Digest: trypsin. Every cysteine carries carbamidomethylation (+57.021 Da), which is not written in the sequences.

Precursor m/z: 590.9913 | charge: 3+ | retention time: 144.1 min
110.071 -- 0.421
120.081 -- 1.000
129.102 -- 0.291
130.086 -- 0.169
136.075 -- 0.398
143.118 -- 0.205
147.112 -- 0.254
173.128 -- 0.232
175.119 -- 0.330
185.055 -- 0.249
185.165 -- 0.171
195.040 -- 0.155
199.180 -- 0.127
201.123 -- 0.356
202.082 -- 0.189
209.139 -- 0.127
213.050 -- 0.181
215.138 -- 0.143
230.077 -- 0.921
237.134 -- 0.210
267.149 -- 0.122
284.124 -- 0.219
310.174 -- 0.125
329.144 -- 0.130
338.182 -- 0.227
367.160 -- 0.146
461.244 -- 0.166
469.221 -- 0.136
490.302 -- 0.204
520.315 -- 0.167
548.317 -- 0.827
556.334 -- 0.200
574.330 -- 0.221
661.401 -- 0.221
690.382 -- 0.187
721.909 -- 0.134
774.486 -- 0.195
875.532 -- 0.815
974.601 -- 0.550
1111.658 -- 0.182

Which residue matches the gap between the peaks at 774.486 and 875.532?
The two peaks differ by 101.046; this matches threonine (T), residue mass 101.048.

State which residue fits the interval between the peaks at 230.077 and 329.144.
The match is valine (V): gap 99.067, residue mass 99.068.

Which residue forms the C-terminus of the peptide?
R, arginine.

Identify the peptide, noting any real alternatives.
1. DNVMSIHVTLLPYIR (confident, 99%)

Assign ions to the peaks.
110.071 = H immonium | 136.075 = Y immonium | 173.128 = int. SI-CO | 175.119 = y1 | 201.123 = int. SI | 202.082 = a2 | 209.139 = int. HV-CO | 213.050 = b2-NH3 | 215.138 = int. TL | 230.077 = b2 | 237.134 = int. HV | 329.144 = b3 | 338.182 = int. SIH | 469.221 = int. MSIH | 548.317 = y4 | 556.334 = y9++ | 661.401 = y5 | 721.909 = y12++ | 774.486 = y6 | 875.532 = y7 | 974.601 = y8 | 1111.658 = y9

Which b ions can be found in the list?
b2 and b3.

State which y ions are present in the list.
y1, y4, y5, y6, y7, y8, y9 and y12.